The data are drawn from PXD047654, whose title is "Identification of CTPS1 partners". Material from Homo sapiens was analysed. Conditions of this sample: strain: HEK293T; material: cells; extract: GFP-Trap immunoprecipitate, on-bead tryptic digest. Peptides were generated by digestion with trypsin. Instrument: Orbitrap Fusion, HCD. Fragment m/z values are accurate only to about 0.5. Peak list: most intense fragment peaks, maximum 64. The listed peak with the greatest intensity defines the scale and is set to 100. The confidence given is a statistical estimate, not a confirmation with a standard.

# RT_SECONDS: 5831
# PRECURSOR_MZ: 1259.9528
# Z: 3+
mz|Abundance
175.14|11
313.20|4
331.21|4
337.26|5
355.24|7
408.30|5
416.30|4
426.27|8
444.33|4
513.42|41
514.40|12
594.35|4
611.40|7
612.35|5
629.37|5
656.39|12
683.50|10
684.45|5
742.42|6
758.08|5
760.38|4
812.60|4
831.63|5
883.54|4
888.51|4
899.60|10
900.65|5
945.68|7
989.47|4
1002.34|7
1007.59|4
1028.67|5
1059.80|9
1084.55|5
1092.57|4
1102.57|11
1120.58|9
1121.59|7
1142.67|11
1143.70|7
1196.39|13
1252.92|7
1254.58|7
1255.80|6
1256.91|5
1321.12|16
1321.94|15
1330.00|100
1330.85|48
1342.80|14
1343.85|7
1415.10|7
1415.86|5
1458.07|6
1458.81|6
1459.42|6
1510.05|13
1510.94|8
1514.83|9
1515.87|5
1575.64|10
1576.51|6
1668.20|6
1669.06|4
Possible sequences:
1) LGTTAGQMCSGLPGLSSVDINNFGDSINESEGIPLKR: secure
Modifications: none
Chemical formula: C159H261N45O57S2
Theoretical neutral mass: 3776.8349 Da
Mass error: +0.4 ppm
Bond coverage: 18 of 36
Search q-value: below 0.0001
Protein match: Proliferation marker protein Ki-67 (MKI67, P46013)
Location: 467-503
Annotation:
* 175.14 = y1
* 355.24 = b4-H2O
* 416.30 = y3
* 426.27 = b5-H2O
* 444.33 = b5
* 513.42 = y4
* 514.40 = y4+i
* 611.40 = b7-H2O
* 629.37 = b7
* 683.50 = y6
* 684.45 = y6+i
* 742.42 = b8-H2O
* 758.08 = y14^2
* 760.38 = b8
* 812.60 = y7
* 899.60 = y8
* 900.65 = y8+i
* 989.47 = b11-H2O
* 1007.59 = b11
* 1028.67 = y9
* 1059.80 = y19^2
* 1092.57 = a12
* 1102.57 = b12-H2O
* 1120.58 = b12
* 1121.59 = b12+i
* 1142.67 = y10
* 1196.39 = y22^2
* 1252.92 = y23^2
* 1321.12 = y25-NH3^2 or y25-H2O^2
* 1330.00 = y25^2
* 1342.80 = y12
* 1343.85 = y12+i
* 1510.05 = y29^2
* 1514.83 = y14
* 1515.87 = y14+i
* 1575.64 = y30^2